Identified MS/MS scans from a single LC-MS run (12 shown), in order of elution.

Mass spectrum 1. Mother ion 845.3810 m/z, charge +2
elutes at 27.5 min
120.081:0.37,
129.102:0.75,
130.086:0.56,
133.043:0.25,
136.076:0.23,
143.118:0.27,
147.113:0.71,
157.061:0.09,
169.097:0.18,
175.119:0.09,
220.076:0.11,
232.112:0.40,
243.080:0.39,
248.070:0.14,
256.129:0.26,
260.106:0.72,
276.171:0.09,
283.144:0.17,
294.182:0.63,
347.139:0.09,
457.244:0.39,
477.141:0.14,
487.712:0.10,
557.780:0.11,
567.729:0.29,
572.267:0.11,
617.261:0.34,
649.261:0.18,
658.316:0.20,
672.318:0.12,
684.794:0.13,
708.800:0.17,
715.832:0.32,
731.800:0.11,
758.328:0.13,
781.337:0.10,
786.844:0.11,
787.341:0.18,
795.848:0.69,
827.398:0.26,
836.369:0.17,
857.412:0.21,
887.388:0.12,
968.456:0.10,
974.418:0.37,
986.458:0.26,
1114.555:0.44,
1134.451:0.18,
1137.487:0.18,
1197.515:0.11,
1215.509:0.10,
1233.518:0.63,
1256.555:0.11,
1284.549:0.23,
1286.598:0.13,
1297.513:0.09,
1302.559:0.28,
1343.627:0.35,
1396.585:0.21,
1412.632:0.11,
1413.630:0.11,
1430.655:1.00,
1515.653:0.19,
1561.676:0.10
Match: VC[Carbamidomethyl]SGGDKEREDYFK
ID confidence: very high, 99%
Precursor mass error: +0.6 ppm
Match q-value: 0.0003
Taxon: Treponema denticola
Order taken from the database: G5-D6, R9-E10
Peak annotations:
* 120.081 = imm(F)
* 129.102 = y(1)-H2O
* 130.086 = y(1)-NH3
* 133.043 = imm(C(cam))
* 136.076 = imm(Y)
* 147.113 = y(1)
* 220.076 = internal C[Carbamidomethyl]S-CO
* 232.112 = a(2)
* 248.070 = internal C[Carbamidomethyl]S
* 260.106 = b(2)
* 276.171 = y(2)-H2O
* 294.182 = y(2)
* 347.139 = b(3)
* 457.244 = y(3)
* 557.780 = y(8)^2+
* 572.267 = y(4)
* 617.261 = b(11)^2+
* 672.318 = y(11)^2+
* 715.832 = y(12)^2+
* 786.844 = y(13)-H2O^2+
* 787.341 = y(13)-NH3^2+
* 795.848 = y(13)^2+
* 836.369 = prec-H2O^2+
* 857.412 = y(6)
* 968.456 = y(7)-H2O
* 986.458 = y(7)
* 1114.555 = y(8)
* 1215.509 = b(11)-H2O
* 1233.518 = b(11)
* 1286.598 = y(10)
* 1343.627 = y(11)
* 1396.585 = b(12)
* 1413.630 = y(12)-NH3
* 1430.655 = y(12)

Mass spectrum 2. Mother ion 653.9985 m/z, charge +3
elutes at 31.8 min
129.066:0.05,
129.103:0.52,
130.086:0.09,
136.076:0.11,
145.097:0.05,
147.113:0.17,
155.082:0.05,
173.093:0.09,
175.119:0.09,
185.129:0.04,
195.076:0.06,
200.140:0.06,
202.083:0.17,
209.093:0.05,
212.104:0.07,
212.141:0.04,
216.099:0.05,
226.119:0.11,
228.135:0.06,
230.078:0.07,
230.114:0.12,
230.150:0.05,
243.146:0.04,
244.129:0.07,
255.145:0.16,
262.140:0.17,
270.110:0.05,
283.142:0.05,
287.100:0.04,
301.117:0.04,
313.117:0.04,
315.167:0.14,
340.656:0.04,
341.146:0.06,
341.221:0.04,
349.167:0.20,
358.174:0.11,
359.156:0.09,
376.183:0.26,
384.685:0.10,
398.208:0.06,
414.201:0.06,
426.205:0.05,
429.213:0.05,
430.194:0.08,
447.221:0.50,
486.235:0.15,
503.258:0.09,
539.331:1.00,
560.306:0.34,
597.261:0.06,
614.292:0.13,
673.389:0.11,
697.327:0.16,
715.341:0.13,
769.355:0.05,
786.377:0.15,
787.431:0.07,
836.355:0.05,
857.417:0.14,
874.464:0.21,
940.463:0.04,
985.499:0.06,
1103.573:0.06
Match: KNDGAQTAATQSNIIANDK
ID confidence: very high, 99%
Precursor mass error: +4.0 ppm
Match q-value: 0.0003
Taxon: Treponema denticola
Order taken from the database: K1-N2, G4-A5, T10-Q11
Peak annotations:
* 129.066 = internal GA
* 129.103 = y(1)-H2O
* 130.086 = y(1)-NH3
* 145.097 = internal TA-CO
* 147.113 = y(1)
* 155.082 = internal TA-H2O
* 173.093 = internal TA
* 185.129 = internal IA
* 200.140 = internal NI-CO
* 202.083 = internal SN
* 212.104 = internal QT-H2O
* 216.099 = internal QS
* 226.119 = b(2)-NH3
* 228.135 = internal NI
* 230.078 = internal ND
* 230.114 = internal QT
* 243.146 = b(2)
* 244.129 = y(2)-H2O
* 262.140 = y(2)
* 287.100 = internal NDG
* 301.117 = internal AND
* 315.167 = internal SNI
* 341.146 = b(3)-NH3
* 341.221 = internal NII
* 349.167 = b(7)-H2O^2+
* 358.174 = b(3)
* 359.156 = y(3)-NH3
* 376.183 = y(3)
* 384.685 = b(8)-H2O^2+
* 414.201 = internal IAND
* 429.213 = b(9)^2+
* 430.194 = y(4)-NH3
* 447.221 = y(4)
* 486.235 = b(5)
* 560.306 = y(5)
* 597.261 = b(6)-NH3
* 614.292 = b(6)
* 673.389 = y(6)
* 697.327 = b(7)-H2O
* 715.341 = b(7)
* 769.355 = b(8)-NH3
* 786.377 = b(8)
* 787.431 = y(7)
* 857.417 = b(9)
* 874.464 = y(8)
* 985.499 = y(9)-NH3
* 1103.573 = y(10)

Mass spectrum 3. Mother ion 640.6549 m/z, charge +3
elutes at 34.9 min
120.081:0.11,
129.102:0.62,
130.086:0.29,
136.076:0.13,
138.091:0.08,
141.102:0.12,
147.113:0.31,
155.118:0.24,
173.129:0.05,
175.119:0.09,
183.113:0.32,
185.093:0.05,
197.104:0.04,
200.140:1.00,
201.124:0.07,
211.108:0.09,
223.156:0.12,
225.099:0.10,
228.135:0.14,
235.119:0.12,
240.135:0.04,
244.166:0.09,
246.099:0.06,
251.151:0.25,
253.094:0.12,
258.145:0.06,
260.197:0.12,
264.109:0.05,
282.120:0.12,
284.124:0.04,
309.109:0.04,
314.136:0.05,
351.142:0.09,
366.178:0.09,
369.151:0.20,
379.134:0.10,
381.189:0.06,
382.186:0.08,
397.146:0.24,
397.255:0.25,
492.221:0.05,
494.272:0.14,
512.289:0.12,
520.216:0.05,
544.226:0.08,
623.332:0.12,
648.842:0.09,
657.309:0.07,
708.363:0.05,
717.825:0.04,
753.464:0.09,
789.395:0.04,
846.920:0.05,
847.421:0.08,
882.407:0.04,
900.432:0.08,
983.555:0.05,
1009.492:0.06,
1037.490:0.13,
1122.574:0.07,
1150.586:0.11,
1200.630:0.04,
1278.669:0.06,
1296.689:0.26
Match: NLDGSHPSETEIKDHIK
ID confidence: very high, 99%
Precursor mass error: +2.3 ppm
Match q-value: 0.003
Taxon: Treponema denticola
Order taken from the database: N1-L2, G4-H6, P7-E9, T10-E11, I12-K13
Peak annotations:
* 129.102 = y(1)-H2O
* 130.086 = y(1)-NH3
* 147.113 = y(1)
* 200.140 = a(2)
* 211.108 = b(2)-NH3
* 228.135 = b(2)
* 260.197 = y(2)
* 264.109 = internal GSH-H2O
* 282.120 = internal GSH
* 314.136 = internal PSE
* 366.178 = internal DHI
* 381.189 = internal KDH
* 397.146 = internal DGSH
* 397.255 = y(3)
* 494.272 = y(4)-H2O
* 512.289 = y(4)
* 544.226 = internal PSETE
* 648.842 = y(11)^2+
* 657.309 = internal PSETEI
* 708.363 = y(12)-H2O^2+
* 753.464 = y(6)
* 789.395 = y(14)^2+
* 846.920 = y(15)^2+
* 847.421 = y(15)^2+ isotope
* 983.555 = y(8)
* 1278.669 = y(11)-H2O
* 1296.689 = y(11)

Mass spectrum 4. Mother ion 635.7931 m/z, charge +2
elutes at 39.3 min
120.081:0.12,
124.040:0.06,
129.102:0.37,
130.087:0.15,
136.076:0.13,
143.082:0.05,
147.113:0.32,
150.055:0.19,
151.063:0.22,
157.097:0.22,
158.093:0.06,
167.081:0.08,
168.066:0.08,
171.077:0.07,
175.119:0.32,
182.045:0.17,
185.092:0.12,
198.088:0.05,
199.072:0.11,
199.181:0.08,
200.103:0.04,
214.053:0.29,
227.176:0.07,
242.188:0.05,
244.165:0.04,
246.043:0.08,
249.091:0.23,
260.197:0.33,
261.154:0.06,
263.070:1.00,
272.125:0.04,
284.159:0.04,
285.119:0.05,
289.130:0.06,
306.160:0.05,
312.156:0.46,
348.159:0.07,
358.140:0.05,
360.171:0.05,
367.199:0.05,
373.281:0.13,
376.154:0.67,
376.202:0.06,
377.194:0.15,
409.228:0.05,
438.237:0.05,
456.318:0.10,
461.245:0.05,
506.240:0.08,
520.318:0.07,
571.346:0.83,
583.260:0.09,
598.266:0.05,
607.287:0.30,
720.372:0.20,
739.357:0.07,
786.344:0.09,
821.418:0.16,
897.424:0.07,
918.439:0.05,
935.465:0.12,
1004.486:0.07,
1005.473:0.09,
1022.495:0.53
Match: TM[Oxidation]SNTLTEAMR
ID confidence: very high, 99%
Precursor mass error: +1.8 ppm
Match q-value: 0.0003
Taxon: Treponema denticola
Order taken from the database: T1-M2
Peak annotations:
* 158.093 = y(1)-NH3
* 175.119 = y(1)
* 185.092 = b(2)-CH4SO
* 249.091 = b(2)
* 272.125 = b(3)-CH4SO
* 289.130 = y(2)-NH3
* 306.160 = y(2)
* 360.171 = y(3)-NH3
* 377.194 = y(3)
* 506.240 = y(4)
* 607.287 = y(5)
* 720.372 = y(6)
* 821.418 = y(7)
* 918.439 = y(8)-NH3
* 935.465 = y(8)
* 1004.486 = y(9)-H2O
* 1005.473 = y(9)-NH3
* 1022.495 = y(9)

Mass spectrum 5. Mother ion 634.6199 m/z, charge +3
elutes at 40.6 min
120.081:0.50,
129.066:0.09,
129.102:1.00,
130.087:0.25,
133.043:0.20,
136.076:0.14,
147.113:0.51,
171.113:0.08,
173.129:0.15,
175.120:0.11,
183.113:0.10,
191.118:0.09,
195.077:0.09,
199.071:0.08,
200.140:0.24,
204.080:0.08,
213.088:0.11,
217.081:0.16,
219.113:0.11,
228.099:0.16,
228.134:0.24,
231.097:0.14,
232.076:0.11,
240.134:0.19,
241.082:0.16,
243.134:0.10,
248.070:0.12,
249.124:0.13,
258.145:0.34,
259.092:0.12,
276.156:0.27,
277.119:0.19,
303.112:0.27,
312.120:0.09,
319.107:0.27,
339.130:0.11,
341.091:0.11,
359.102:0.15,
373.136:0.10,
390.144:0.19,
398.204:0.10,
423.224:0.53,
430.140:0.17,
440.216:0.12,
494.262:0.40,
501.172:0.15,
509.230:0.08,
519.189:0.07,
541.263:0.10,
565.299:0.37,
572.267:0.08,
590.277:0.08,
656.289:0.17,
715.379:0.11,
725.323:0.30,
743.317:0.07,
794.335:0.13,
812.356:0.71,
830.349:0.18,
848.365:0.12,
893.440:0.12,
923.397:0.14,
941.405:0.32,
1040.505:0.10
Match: EEAKTDSSLESC[Carbamidomethyl]AAFEK
ID confidence: very high, 99%
Precursor mass error: +1.0 ppm
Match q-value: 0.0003
Taxon: Treponema denticola
Order taken from the database: A3-S8
Peak annotations:
* 120.081 = imm(F)
* 129.102 = y(1)-H2O
* 130.087 = y(1)-NH3
* 133.043 = imm(C(cam))
* 147.113 = y(1)
* 191.118 = internal AF-CO
* 199.071 = internal TD-H2O
* 200.140 = internal AK
* 204.080 = internal C[Carbamidomethyl]A-CO
* 217.081 = internal TD
* 219.113 = internal AF
* 231.097 = a(2)
* 232.076 = internal C[Carbamidomethyl]A
* 241.082 = b(2)-H2O
* 243.134 = internal LE
* 248.070 = internal SC[Carbamidomethyl]
* 249.124 = internal FE-CO
* 258.145 = y(2)-H2O
* 259.092 = b(2)
* 276.156 = y(2)
* 277.119 = internal FE
* 303.112 = internal C[Carbamidomethyl]AA
* 312.120 = b(3)-H2O
* 319.107 = internal SC[Carbamidomethyl]A
* 390.144 = internal SC[Carbamidomethyl]AA
* 423.224 = y(3)
* 440.216 = b(4)-H2O
* 494.262 = y(4)
* 541.263 = b(5)-H2O
* 565.299 = y(5)
* 656.289 = b(6)-H2O
* 725.323 = y(6)
* 743.317 = b(7)-H2O
* 812.356 = y(7)
* 830.349 = b(8)-H2O
* 848.365 = b(8)
* 923.397 = y(8)-H2O
* 941.405 = y(8)

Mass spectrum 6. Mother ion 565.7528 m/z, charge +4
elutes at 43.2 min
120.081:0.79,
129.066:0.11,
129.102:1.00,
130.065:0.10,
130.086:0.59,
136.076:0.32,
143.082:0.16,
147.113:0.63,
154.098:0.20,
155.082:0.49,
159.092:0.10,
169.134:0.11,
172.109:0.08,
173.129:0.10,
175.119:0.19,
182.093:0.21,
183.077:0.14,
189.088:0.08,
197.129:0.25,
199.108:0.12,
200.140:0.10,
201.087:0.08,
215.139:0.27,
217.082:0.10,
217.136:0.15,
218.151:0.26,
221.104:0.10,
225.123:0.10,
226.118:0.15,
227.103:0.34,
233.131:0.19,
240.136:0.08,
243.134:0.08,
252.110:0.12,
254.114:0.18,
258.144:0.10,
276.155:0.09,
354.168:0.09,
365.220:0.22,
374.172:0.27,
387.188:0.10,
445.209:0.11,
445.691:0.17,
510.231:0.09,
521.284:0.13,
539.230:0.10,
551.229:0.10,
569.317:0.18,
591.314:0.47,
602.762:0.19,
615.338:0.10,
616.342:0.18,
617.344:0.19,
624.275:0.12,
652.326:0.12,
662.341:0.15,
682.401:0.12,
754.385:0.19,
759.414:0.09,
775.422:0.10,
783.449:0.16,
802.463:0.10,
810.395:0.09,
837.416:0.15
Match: QAAAGENHEWQHM[Oxidation]YPEFAK
ID confidence: high, 90%
Precursor mass error: +0.8 ppm
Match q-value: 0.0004
Taxon: Treponema denticola
Order taken from the database: Q1-M13, P15-E16
Peak annotations:
* 120.081 = imm(F)
* 129.102 = y(1)-H2O
* 130.086 = y(1)-NH3
* 136.076 = imm(Y)
* 147.113 = y(1)
* 159.092 = imm(W)
* 172.109 = a(2)
* 182.093 = b(2)-H2O
* 183.077 = b(2)-NH3
* 200.140 = y(2)-H2O
* 218.151 = y(2)
* 254.114 = b(3)-NH3
* 365.220 = y(3)
* 374.172 = internal PEF
* 445.209 = internal PEFA
* 445.691 = b(9)-H2O^2+
* 510.231 = b(6)-H2O
* 539.230 = b(10)-NH3^2+
* 591.314 = y(5)
* 602.762 = b(11)-H2O^2+
* 624.275 = b(7)-H2O
* 754.385 = y(6)
* 837.416 = y(7)-CH4SO

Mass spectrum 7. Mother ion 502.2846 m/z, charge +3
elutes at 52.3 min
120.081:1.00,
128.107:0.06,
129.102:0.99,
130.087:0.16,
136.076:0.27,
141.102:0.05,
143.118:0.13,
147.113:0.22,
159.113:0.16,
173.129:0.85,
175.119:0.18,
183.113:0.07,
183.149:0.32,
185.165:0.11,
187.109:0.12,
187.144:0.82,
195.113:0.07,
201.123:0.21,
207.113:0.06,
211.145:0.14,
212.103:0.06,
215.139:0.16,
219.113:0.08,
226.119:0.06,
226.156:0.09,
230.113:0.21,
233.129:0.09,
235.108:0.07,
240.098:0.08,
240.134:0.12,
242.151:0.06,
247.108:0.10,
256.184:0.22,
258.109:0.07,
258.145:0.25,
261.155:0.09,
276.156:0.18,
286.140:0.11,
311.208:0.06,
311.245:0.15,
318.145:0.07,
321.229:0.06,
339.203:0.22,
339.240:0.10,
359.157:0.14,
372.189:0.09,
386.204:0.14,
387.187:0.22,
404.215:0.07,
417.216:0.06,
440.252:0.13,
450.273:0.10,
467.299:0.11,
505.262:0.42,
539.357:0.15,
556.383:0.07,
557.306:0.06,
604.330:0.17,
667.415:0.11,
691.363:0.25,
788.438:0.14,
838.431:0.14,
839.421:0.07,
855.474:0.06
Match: SLKPIQFSVTQEK
ID confidence: very high, 99%
Precursor mass error: +1.5 ppm
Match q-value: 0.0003
Taxon: Treponema denticola
Order taken from the database: S1-L2, K3-I5
Peak annotations:
* 120.081 = imm(F)
* 129.102 = y(1)-H2O
* 130.087 = y(1)-NH3
* 147.113 = y(1)
* 159.113 = internal SV-CO
* 173.129 = a(2)
* 183.113 = b(2)-H2O
* 183.149 = internal PI-CO
* 187.109 = internal SV
* 201.123 = b(2)
* 207.113 = internal FS-CO
* 211.145 = internal PI
* 212.103 = internal TQ-H2O
* 226.156 = internal KP
* 230.113 = internal TQ
* 235.108 = internal FS
* 240.098 = internal QE-H2O
* 242.151 = internal IQ
* 258.109 = internal QE
* 258.145 = y(2)-H2O
* 276.156 = y(2)
* 311.208 = b(3)-H2O
* 339.203 = internal PIQ
* 339.240 = internal LKP
* 359.157 = internal TQE
* 386.204 = y(3)-H2O
* 387.187 = y(3)-NH3
* 404.215 = y(3)
* 467.299 = internal KPIQ
* 505.262 = y(4)
* 539.357 = b(5)
* 604.330 = y(5)
* 667.415 = b(6)
* 691.363 = y(6)
* 838.431 = y(7)

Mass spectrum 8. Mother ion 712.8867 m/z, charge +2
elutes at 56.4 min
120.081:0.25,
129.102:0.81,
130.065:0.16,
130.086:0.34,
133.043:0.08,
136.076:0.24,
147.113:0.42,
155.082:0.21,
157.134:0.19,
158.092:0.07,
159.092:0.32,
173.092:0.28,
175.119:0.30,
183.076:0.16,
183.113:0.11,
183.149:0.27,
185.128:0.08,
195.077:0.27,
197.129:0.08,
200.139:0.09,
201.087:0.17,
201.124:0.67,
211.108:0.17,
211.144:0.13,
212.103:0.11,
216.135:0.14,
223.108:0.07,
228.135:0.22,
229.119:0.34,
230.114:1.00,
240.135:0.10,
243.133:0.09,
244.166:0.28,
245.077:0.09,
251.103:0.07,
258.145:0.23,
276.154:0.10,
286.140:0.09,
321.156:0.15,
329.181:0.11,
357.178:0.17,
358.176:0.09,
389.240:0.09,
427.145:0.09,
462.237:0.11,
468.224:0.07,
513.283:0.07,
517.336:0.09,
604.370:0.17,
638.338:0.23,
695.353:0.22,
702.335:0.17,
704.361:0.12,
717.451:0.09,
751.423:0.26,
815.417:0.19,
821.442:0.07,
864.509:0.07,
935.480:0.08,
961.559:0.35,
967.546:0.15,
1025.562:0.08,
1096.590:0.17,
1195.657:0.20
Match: TQVESYLSKLEK
ID confidence: very high, 99%
Precursor mass error: +2.1 ppm
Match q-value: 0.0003
Taxon: Treponema denticola
Order taken from the database: T1-Q2, S5-Y6
Peak annotations:
* 129.102 = y(1)-H2O
* 130.086 = y(1)-NH3
* 136.076 = imm(Y)
* 147.113 = y(1)
* 212.103 = b(2)-H2O
* 230.114 = b(2)
* 258.145 = y(2)-H2O
* 276.154 = y(2)
* 329.181 = b(3)
* 357.178 = internal QVE
* 389.240 = y(3)
* 517.336 = y(4)
* 604.370 = y(5)
* 717.451 = y(6)
* 967.546 = y(8)
* 1096.590 = y(9)
* 1195.657 = y(10)

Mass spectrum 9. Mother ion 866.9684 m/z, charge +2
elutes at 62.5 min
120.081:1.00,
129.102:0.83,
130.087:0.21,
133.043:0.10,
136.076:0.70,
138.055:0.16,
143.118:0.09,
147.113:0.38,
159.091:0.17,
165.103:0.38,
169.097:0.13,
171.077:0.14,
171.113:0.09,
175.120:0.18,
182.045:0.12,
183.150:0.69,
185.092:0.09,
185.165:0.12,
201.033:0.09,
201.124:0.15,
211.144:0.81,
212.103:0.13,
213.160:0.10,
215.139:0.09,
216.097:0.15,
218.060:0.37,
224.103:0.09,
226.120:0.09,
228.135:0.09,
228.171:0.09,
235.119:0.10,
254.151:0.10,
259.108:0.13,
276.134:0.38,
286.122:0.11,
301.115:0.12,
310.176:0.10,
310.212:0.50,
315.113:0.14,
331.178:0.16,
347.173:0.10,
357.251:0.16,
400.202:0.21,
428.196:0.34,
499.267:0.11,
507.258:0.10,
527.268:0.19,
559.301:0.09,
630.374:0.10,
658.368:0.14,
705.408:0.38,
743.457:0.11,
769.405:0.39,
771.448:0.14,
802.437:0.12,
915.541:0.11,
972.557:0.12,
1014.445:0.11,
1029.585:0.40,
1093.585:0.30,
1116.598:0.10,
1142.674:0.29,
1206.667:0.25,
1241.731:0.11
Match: GC[Carbamidomethyl]PLVIGGPLPHVM[Oxidation]AAK
ID confidence: high, 90%
Precursor mass error: +3.4 ppm
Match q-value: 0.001
Taxon: Treponema denticola
Order taken from the database: G1-C2, G7-L10, P11-A16
Peak annotations:
* 129.102 = y(1)-H2O
* 130.087 = y(1)-NH3
* 133.043 = imm(C(cam))
* 147.113 = y(1)
* 201.124 = y(2)-NH3
* 218.060 = b(2)
* 315.113 = b(3)
* 400.202 = a(4)
* 428.196 = b(4)
* 499.267 = a(5)
* 527.268 = b(5)
* 705.408 = y(7)-CH4SO
* 769.405 = y(7)
* 915.541 = y(9)-CH4SO
* 1029.585 = y(11)-CH4SO
* 1093.585 = y(11)
* 1142.674 = y(12)-CH4SO
* 1206.667 = y(12)
* 1241.731 = y(13)-CH4SO

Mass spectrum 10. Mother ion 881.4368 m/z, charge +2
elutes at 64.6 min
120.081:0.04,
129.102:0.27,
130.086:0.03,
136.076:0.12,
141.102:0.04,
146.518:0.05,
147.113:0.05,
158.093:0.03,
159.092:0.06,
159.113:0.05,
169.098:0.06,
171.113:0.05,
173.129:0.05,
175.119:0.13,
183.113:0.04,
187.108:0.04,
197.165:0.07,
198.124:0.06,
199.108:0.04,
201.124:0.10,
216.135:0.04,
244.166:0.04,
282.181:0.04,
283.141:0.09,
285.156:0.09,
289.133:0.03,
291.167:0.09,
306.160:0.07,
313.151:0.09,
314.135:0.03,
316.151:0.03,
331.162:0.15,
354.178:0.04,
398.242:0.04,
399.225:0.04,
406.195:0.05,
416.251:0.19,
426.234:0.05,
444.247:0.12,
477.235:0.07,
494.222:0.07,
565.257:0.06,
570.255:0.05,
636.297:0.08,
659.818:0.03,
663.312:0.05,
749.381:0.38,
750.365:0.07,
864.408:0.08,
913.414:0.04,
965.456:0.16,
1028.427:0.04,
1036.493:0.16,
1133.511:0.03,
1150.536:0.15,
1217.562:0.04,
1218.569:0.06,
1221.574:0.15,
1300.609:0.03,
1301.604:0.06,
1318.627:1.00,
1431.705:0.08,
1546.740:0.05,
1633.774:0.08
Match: KSDLPANATDLAAGMMR
ID confidence: very high, 99%
Precursor mass error: +2.3 ppm
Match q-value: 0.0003
Taxon: Treponema denticola
Order taken from the database: G14-M15
Peak annotations:
* 141.102 = internal PA-CO
* 158.093 = y(1)-NH3
* 169.098 = internal PA
* 175.119 = y(1)
* 198.124 = b(2)-H2O
* 199.108 = b(2)-NH3
* 216.135 = b(2)
* 282.181 = internal LPA
* 283.141 = internal PAN
* 289.133 = y(2)-NH3
* 306.160 = y(2)
* 313.151 = b(3)-H2O
* 314.135 = b(3)-NH3
* 316.151 = internal SDL
* 331.162 = b(3)
* 354.178 = internal PANA
* 416.251 = a(4)
* 426.234 = b(4)-H2O
* 444.247 = b(4)
* 494.222 = y(4)
* 565.257 = y(5)
* 570.255 = internal PANATD
* 636.297 = y(6)
* 659.818 = y(13)^2+
* 749.381 = y(7)
* 864.408 = y(8)
* 965.456 = y(9)
* 1036.493 = y(10)
* 1133.511 = y(11)-NH3
* 1150.536 = y(11)
* 1221.574 = y(12)
* 1300.609 = y(13)-H2O
* 1301.604 = y(13)-NH3
* 1318.627 = y(13)
* 1431.705 = y(14)
* 1546.740 = y(15)
* 1633.774 = y(16)

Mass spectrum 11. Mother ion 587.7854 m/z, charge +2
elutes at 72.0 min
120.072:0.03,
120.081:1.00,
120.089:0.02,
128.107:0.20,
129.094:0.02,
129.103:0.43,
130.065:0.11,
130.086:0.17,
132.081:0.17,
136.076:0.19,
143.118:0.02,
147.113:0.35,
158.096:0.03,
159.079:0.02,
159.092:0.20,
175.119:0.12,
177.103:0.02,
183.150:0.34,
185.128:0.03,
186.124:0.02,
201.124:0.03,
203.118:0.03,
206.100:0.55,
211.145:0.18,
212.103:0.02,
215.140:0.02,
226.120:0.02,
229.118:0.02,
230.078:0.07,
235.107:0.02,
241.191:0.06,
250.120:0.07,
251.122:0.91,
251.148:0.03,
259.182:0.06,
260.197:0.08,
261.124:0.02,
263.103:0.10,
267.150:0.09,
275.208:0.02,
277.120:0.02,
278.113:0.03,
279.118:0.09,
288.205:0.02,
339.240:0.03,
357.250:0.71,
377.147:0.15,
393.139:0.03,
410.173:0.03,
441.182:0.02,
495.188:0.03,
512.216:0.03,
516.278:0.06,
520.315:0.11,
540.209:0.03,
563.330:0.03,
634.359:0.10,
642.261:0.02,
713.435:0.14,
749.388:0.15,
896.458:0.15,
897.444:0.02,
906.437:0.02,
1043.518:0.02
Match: MFFDNYPIK
ID confidence: very high, 99%
Precursor mass error: +2.9 ppm
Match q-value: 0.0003
Taxon: Treponema denticola
Order taken from the database: none
Peak annotations:
* 120.081 = imm(F)
* 129.103 = y(1)-H2O
* 130.086 = y(1)-NH3
* 136.076 = imm(Y)
* 147.113 = y(1)
* 183.150 = internal PI-CO
* 211.145 = internal PI
* 230.078 = internal DN
* 235.107 = internal FD-CO
* 250.120 = internal NY-CO
* 251.122 = a(2)
* 260.197 = y(2)
* 261.124 = internal YP
* 263.103 = internal FD
* 278.113 = internal NY
* 279.118 = b(2)
* 339.240 = y(3)-H2O
* 357.250 = y(3)
* 377.147 = internal FDN
* 393.139 = internal DNY
* 410.173 = internal FFD
* 520.315 = y(4)
* 540.209 = internal FDNY
* 634.359 = y(5)
* 749.388 = y(6)
* 896.458 = y(7)
* 1043.518 = y(8)

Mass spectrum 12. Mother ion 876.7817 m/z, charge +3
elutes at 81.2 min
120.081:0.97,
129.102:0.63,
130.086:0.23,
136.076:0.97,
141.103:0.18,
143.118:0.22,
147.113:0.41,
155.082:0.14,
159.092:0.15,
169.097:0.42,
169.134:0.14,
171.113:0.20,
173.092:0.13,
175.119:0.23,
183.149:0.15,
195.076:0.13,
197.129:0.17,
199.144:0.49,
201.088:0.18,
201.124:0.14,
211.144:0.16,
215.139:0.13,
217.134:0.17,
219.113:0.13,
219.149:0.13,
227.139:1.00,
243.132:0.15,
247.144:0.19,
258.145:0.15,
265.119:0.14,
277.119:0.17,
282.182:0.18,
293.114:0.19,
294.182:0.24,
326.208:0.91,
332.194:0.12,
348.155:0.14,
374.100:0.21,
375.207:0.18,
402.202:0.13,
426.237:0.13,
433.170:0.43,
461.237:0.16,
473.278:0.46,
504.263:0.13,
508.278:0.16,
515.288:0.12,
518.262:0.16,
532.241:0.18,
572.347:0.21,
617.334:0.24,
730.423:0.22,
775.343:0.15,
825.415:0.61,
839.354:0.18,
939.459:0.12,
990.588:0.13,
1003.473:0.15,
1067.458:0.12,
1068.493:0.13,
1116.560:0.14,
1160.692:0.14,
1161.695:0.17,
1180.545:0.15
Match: VAFELGIPAISGLYEENPGYDVFK
ID confidence: high, 90%
Precursor mass error: +2.8 ppm
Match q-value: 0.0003
Taxon: Treponema denticola
Order taken from the database: V1-A2, F3-G6, I7-E15, P18-Y20
Peak annotations:
* 120.081 = imm(F)
* 129.102 = y(1)-H2O
* 130.086 = y(1)-NH3
* 136.076 = imm(Y)
* 143.118 = a(2)
* 147.113 = y(1)
* 171.113 = b(2)
* 197.129 = y(3)^2+
* 258.145 = internal ISG
* 282.182 = internal IPA
* 294.182 = y(2)
* 348.155 = internal AFE
* 426.237 = internal PAISG
* 433.170 = internal PGYD
* 461.237 = internal AFEL
* 508.278 = y(4)
* 532.241 = internal PGYDV
* 617.334 = b(6)
* 825.415 = y(7)
* 939.459 = y(8)
* 1068.493 = y(9)

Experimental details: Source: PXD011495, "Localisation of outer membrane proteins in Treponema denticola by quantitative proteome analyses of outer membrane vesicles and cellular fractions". Species sampled: Treponema denticola ATCC 35405. The sample: strain: ATCC 35405. Enzymatic digestion was performed using trypsin. Instrument and fragmentation method: Q Exactive, HCD.